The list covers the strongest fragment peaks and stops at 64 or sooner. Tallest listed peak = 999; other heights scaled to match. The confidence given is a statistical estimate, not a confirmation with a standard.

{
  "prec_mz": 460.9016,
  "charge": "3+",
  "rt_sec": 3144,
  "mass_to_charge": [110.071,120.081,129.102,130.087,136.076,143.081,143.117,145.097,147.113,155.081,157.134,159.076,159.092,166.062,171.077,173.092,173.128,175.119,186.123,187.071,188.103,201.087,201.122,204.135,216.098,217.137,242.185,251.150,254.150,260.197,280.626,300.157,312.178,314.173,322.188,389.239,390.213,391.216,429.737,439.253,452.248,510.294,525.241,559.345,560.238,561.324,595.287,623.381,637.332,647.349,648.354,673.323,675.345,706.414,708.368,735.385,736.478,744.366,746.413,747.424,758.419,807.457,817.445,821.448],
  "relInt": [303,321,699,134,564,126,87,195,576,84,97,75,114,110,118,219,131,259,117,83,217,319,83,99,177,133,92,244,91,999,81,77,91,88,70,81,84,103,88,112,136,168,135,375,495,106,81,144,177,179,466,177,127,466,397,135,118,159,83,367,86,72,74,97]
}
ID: LHASVEALVC(mmts)HR, probability 99%
Formula: C58H97N19O16S2
Precursor mass error: +2.0 ppm
Matched intensity: 22%
Bonds covered: 7 of 11
Observed mass: 1379.683 Da
Fragment assignments: 110.07 -> immonium H, 175.12 -> y1, 251.15 -> b2, 280.63 -> y4(2+), 300.16 -> internal-VEA, 312.18 -> y2, 314.17 -> internal-EAL, 322.19 -> b3, 391.22 -> b4-H2O, 560.24 -> y4, 637.33 -> b6, 673.32 -> y5, 708.37 -> b7, 744.37 -> y6, 821.45 -> b8

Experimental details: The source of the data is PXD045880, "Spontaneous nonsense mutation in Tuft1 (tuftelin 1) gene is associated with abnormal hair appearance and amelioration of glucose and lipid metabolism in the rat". The sample was obtained from Rattus norvegicus. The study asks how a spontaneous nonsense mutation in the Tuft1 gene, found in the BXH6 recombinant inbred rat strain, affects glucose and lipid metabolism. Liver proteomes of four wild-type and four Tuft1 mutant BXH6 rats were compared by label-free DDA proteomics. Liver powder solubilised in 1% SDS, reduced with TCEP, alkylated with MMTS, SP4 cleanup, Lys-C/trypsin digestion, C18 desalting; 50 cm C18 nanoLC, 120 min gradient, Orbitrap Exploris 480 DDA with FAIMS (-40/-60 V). Sample conditions: strain: BXH6 recombinant inbred; material: liver; genotype: Tuft1 nonsense mutant. Peptides were produced with trypsin as the protease. The instrument in this experiment was Orbitrap Exploris 480; ions were fragmented by HCD.